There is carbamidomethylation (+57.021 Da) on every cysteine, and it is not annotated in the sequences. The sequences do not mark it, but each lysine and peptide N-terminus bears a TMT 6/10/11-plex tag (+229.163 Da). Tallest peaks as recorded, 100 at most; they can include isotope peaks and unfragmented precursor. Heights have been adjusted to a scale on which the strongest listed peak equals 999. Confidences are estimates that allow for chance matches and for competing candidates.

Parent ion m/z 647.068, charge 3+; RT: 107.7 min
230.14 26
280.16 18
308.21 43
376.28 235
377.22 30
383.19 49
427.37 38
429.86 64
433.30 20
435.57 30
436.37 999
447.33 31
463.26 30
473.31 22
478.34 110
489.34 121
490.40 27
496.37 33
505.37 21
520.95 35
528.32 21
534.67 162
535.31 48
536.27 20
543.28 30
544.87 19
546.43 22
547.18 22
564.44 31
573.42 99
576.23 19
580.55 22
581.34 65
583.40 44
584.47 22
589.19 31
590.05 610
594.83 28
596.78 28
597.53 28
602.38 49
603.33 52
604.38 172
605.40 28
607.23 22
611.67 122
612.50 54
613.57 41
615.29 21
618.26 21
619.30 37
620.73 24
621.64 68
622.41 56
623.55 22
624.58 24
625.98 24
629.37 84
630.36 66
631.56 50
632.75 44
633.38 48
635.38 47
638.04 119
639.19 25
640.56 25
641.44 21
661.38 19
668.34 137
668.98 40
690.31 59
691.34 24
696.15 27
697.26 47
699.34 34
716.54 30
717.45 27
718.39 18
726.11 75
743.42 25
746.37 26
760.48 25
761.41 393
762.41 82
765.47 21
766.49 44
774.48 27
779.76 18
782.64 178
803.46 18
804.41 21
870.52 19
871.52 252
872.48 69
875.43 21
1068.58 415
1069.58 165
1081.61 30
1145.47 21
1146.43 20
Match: TLVSMPPLPGLDLK
ID confidence: very strong
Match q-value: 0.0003
From protein: DNA-binding protein RFX5 (RFX5, P48382)
Position in protein: 168-181
Taxon: Homo sapiens
Peak labels: {"376.28": "y1", "377.22": "y1 iso1", "436.37": "y6 2+", "478.34": "b7 2+", "489.34": "y2", "490.40": "y2 iso1", "534.67": "b8 2+", "543.28": "b3", "590.05": "y9 2+", "604.38": "y3", "605.40": "y3 iso1", "611.67": "b10 2+", "668.34": "b11 2+", "743.42": "b5-H2O", "761.41": "b5", "762.41": "b5 iso1", "774.48": "y5", "782.64": "b13 2+", "871.52": "y6", "872.48": "y6 iso1", "1068.58": "b8", "1069.58": "b8 iso1", "1081.61": "y8"}

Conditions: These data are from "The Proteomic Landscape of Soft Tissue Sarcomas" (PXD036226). Organism of origin: Homo sapiens. Experimental condition: material: formalin-fixed paraffin-embedded tumour tissue; clinical group: soft tissue sarcoma; mixed: 10 sarcoma patient samples plus pooled reference; fraction: high-pH fraction 04. Digestion protease: trypsin. For these measurements the instrument was Orbitrap Fusion Lumos and fragmentation was done by CID. Low-resolution MS/MS; allow 0.5 m/z on fragment masses.